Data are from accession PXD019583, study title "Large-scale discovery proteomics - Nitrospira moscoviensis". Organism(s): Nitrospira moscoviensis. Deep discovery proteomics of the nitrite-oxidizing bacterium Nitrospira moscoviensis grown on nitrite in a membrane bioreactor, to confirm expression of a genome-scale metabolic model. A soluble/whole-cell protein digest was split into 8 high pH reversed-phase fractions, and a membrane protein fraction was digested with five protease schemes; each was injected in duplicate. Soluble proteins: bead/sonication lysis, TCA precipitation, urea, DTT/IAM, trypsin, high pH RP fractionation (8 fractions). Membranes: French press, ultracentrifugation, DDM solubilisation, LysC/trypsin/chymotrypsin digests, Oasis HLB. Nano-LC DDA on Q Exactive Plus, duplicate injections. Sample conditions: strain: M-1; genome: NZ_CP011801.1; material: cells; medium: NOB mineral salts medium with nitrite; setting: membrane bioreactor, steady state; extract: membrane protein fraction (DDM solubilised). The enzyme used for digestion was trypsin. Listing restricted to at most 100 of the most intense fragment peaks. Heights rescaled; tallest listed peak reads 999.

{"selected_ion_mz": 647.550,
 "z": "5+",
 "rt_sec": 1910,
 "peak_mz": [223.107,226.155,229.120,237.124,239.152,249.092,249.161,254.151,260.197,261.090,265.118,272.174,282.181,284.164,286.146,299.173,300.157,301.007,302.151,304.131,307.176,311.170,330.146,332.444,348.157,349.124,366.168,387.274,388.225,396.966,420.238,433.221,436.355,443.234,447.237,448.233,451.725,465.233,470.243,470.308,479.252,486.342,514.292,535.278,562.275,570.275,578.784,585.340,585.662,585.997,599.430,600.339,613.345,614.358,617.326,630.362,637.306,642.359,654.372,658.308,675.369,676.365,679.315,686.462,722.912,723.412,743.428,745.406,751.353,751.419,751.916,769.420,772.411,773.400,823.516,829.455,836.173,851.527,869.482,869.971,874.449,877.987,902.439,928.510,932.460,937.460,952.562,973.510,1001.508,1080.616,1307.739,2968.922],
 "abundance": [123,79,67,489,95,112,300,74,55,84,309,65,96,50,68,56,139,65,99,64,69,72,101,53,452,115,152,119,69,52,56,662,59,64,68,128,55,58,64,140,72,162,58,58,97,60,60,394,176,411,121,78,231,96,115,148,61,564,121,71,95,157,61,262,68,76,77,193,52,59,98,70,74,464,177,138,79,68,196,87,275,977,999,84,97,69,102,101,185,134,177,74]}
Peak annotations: 229.120 [EV internal], 237.124 [TY-CO internal], 239.152 [b2-NH3], 254.151 [PGV internal], 261.090 [ME internal], 265.118 [TY internal], 284.164 [b5-H2O++], 311.170 [PGVG internal], 348.157 [TTY-H2O internal], 366.168 [TTY internal], 387.274 [y3], 448.233 [PGVGH internal], 451.725 [b8++], 465.233 [VTTY internal], 470.308 [b4], 479.252 [TTYI internal], 486.342 [y4], 562.275 [PGVGHN internal], 585.340 [b5], 585.662 [y16+++], 599.430 [y5], 642.359 [b6], 654.372 [y11++], 686.462 [y6], 722.912 [y12++], 723.412 [y12++ 13C], 745.406 [a7], 751.419 [y13++], 751.916 [y13++ 13C], 773.400 [b7], 823.516 [y7], 829.455 [y15++], 869.482 [y16-NH3++], 874.449 [a8], 877.987 [y16++], 902.439 [b8], 952.562 [y8], 1001.508 [b9], 1080.616 [y9], 1307.739 [y11]
Sequences that fit: {"VRLTN[Deamidated]GMEVTTYIPGVGHNLQEHSIVLVR": "99%"}
Modifications: deamidation on N5
Molecular formula: C142H233N41O43S
Monoisotopic mass: 3232.7027 Da
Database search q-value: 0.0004
Protein match: Small ribosomal subunit protein uS12 (rpsL, A0A0K2G9T8)
Residues: 55-83
Neutral mass: 3232.714 Da
Stretches of unproven order: V1-T4, T10-I13, G15-V16, N19-L20, L27-R29